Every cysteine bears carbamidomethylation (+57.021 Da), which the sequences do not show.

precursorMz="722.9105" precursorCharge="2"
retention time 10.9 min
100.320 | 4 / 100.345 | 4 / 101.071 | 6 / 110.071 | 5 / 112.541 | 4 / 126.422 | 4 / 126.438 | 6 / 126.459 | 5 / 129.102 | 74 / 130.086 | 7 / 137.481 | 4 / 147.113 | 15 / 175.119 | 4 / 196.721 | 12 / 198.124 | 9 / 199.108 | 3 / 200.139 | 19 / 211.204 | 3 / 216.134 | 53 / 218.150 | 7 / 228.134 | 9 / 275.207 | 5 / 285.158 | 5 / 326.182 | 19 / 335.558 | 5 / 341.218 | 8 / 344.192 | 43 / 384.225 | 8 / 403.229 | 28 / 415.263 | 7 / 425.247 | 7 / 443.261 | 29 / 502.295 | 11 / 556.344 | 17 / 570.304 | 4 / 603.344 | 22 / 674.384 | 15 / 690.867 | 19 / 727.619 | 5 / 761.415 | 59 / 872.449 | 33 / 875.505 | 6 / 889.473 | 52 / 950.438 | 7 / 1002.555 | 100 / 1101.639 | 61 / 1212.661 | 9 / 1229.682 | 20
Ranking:
* SKQVLQSATVNAAK, probability 99%
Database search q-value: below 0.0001 | Precursor neutral mass: 1443.806 Da | Stretches of unproven order: S1-K2, N11-A12
Fragment assignments: y10 1002.555, y1-H2O 129.102, y11 1101.639, y8 761.415, b2 216.134, y9 889.473, b3 344.192, y9-NH3 872.449, b4 443.261, y4 403.229, y6 603.344, y12 1229.682, y2-H2O 200.139, b3-H2O 326.182, b5 556.344, y7 674.384, y1 147.113, y5 502.295, y12-NH3 1212.661, internal QV 228.134, b2-H2O 198.124, internal QVL 341.218, y2 218.150, y1-NH3 130.086, a4 415.263, b4-H2O 425.247, Q immonium 101.071, internal VNA 285.158, b11-NH3^2+ 570.304, b2-NH3 199.108

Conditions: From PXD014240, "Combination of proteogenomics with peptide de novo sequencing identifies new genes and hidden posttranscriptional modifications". This sample is of Sordaria macrospora origin. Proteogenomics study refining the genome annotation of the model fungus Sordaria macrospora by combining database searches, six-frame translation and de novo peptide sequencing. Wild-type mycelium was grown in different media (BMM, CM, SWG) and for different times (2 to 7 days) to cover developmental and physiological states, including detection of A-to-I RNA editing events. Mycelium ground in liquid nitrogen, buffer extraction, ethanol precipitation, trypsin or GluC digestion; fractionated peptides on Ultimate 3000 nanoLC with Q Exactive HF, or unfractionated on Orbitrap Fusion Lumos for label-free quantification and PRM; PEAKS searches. Recorded for this sample: strain: R19027 (wild type); genotype: wild type; genome: PRJNA391581; material: mycelium; time: 7 days; medium: BMM liquid medium; method: trypsin digestion, pH 8. Protein cleavage by trypsin.